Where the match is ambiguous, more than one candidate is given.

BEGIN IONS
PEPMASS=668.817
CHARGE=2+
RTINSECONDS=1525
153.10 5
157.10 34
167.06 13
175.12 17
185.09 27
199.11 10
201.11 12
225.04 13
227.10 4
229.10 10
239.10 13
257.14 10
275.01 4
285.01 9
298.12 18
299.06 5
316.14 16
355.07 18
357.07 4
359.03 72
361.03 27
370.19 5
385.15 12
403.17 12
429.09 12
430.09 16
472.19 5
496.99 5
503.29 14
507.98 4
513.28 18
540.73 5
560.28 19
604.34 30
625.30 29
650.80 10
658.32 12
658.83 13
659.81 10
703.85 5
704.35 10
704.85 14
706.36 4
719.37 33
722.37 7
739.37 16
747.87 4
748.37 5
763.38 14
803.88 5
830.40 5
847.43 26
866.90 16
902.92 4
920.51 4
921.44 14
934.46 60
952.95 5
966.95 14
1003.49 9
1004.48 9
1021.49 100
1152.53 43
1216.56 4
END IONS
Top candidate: SPMSSQDTSQLR, 0.99
Chemical formula: C52H89N17O22S; Backbone bonds with an ion: 9 of 11; Organism: Homo sapiens; Neutral mass: 1335.619 Da; Residues the ladder does not order: S9-L11
Peaks accounted for: 1021.49 -> y9+, 934.46 -> y8+, 1152.53 -> y10+, 157.10 -> a2+, 719.37 -> y6+, 604.34 -> y5+, 625.30 -> y11++, 185.09 -> b2+, 847.43 -> y7+, 298.12 -> b3-H2O+, 175.12 -> y1+, 316.14 -> b3+, 503.29 -> y4+, 201.11 -> internal PM-CO, 403.17 -> b4+, 385.15 -> b4-H2O+, 659.81 -> precursor-H2O++, 229.10 -> internal PM, 830.40 -> y7-NH3+, 472.19 -> b5-H2O+

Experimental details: The biological material was derived from Homo sapiens. Dissociation method: HCD.